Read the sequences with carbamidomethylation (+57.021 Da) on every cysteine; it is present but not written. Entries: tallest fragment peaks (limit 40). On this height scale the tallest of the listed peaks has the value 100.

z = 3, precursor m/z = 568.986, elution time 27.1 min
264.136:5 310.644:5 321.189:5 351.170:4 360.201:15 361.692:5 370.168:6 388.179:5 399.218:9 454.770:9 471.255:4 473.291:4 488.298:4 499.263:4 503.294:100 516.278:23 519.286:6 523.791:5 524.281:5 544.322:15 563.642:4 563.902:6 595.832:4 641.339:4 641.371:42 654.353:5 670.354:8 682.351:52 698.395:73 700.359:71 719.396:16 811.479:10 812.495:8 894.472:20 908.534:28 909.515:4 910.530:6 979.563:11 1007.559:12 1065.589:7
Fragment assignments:
360.201 → y3 +GQR
473.291 → y4 +L
544.322 → y5 +A
641.371 → y6 +P
321.189 → y6^2+
698.395 → y7 +G
811.479 → y8 +I
908.534 → y9 +P
454.770 → y9^2+
503.294 → y10^2+ +P
516.278 → b6
700.359 → b8 +PS
399.218 → b9^2+ +P
894.472 → b10 +P
1007.559 → b11 +I
682.351 → b8-18
523.791 → b12-18^2+
524.281 → b12-17^2+
979.563 → a11
Candidate: KAGSATPSPPIGPALGQR (very strong)
Elemental formula: C74H125N23O23; Share of listed intensity explained: 81%; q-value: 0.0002; Organism: Caulobacter vibrioides; Neutral mass: 1703.936 Da; Cleavage: one end was not made by the enzyme

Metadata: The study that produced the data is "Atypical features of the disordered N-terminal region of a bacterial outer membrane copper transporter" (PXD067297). Source species: Caulobacter vibrioides NA1000. The sample: strain: NA1000; medium: PYE. Protease used: trypsin. Instrument for these spectra: timsTOF Pro.